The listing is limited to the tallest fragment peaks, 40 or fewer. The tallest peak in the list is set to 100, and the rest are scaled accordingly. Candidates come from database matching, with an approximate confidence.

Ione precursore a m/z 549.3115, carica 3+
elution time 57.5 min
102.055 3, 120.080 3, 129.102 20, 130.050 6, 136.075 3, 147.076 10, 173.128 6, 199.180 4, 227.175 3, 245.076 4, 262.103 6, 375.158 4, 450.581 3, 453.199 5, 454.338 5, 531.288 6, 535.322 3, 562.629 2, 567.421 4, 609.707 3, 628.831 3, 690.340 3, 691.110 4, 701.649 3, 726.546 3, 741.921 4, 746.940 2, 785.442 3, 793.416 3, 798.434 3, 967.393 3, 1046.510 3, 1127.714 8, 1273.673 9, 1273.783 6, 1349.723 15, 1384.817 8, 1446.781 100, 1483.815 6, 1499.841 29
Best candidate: LLKVIKFLGDEQDQ
Posterior probability: 90%
Modified residues: none
Calculated mass: 1644.9087 Da
Mass error: +2.4 ppm
Intensity explained: 29%
Backbone bonds with an ion: 6 of 13
Source protein: E3 ubiquitin-protein ligase HUWE1 (HUWE1, A0AAA9SGA6)
Protein positions: 419-432
Peaks accounted for: 102.055 imm E | 120.080 imm F | 130.050 y(1)-NH3+ | 147.076 y(1)+ | 199.180 a(2)+ | 227.175 b(2)+ | 245.076 y(2)-NH3+ | 262.103 y(2)+ | 454.338 b(4)+ | 567.421 b(5)+ | 1127.714 b(10)+ | 1384.817 b(12)+ | 1499.841 b(13)+

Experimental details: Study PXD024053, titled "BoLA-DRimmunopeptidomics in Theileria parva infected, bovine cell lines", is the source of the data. The sample material stems from Bos taurus. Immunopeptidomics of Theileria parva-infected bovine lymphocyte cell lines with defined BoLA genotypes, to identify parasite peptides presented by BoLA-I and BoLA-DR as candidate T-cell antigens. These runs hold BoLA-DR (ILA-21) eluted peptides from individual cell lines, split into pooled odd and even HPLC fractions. The samples were not digested with a protease.